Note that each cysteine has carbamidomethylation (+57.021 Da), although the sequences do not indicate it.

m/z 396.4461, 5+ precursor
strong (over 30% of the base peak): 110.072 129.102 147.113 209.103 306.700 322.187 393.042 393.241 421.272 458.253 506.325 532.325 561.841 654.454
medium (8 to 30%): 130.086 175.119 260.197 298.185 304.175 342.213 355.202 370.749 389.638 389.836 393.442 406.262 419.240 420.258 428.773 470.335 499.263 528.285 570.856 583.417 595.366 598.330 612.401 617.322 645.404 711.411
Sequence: KVLRDNIQGITKPAIRR
Assignment confidence: 0.90
Not ruled out: none found
Formula: C86H156N30O23
Share of listed intensity explained: 42%
From protein: Histone H4 (H4C1, P62805)
Fragment annotation:
175.12,y1 +R
612.40,y5
370.75,y6 2+ +K
421.27,y7 2+ +T
506.33,y9 2+ +GI
306.70,b5 2+
420.26,b7 2+ +NI
561.84,y10-NH3 2+
595.37,b5-NH3
298.19,b5-NH3 2+
355.20,b6-NH3 2+
393.04,parent-NH3 5+
499.26,internal LRDN
393.24,parent-NH3 5+ isotope
393.44,parent-NH3 5+ 2nd isotope

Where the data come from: Species sampled: Homo sapiens. Protein digestion was performed with trypsin. These are HCD spectra.